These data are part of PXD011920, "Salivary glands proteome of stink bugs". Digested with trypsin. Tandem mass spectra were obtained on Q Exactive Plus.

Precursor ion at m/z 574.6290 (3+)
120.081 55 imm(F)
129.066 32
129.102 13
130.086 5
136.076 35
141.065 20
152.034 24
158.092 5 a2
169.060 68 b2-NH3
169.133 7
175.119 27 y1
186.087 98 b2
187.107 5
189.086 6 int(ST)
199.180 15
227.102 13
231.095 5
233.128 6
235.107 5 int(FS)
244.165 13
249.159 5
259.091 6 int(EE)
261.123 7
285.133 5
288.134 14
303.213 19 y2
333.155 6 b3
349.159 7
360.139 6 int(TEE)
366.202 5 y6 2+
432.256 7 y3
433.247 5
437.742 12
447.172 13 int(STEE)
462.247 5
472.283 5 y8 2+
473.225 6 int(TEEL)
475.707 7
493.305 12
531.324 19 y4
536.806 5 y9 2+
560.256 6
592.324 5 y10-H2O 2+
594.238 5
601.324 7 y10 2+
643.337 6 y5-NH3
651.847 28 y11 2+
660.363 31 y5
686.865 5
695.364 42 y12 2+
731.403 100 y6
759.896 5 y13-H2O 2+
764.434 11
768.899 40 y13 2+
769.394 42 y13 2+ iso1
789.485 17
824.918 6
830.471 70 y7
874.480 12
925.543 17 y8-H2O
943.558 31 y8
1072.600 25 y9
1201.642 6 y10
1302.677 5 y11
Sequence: GQFSTEELVAEVEKR (confident)
Share of listed intensity explained: 71%
Bond coverage: 13 of 14
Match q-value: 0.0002
Stretches of unproven order: G1-Q2